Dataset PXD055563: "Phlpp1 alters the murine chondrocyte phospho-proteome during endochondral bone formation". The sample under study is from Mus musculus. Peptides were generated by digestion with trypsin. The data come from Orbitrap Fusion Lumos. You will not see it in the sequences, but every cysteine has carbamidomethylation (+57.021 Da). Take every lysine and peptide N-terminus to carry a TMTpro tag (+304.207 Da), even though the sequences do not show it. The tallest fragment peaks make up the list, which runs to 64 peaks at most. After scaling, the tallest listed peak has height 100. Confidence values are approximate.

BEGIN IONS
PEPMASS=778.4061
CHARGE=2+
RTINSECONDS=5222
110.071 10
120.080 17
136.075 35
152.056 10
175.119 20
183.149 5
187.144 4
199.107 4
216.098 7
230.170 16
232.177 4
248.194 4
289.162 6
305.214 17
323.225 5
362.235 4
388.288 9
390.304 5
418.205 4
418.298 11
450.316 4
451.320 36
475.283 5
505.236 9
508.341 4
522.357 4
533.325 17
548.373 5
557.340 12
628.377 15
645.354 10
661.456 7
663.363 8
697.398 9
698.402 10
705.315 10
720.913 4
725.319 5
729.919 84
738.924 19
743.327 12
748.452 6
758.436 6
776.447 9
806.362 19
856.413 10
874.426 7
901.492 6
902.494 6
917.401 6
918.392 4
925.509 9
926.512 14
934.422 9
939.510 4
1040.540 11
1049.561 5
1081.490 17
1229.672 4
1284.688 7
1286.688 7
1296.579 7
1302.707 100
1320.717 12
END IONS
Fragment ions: 175.12 (y1) | 305.21 (cleaved tag) | 390.30 (a1) | 418.30 (b1) | 533.33 (b2) | 557.34 (y5) | 628.38 (y6) | 697.40 (y7-H3PO4) | 901.49 (b6-H3PO4) | 902.49 (b6-H3PO4 isotope) | 925.51 (y9-H3PO4) | 1040.54 (y10-H3PO4)
Plausible peptides:
- LDIDS[Phospho]APITAR (highly likely)
Modified residues: phosphorylation on S5; Elemental formula: C58[13C]7H112N15[15N]2O24P; Error: -0.2 ppm; Explained intensity: 18%; Cleavages seen: 5 of 10; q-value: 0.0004; Source protein: Pyruvate kinase PKM (Pkm, P52480); Residues: 33-43; Taxon: Mus musculus; Measured neutral mass: 1554.798 Da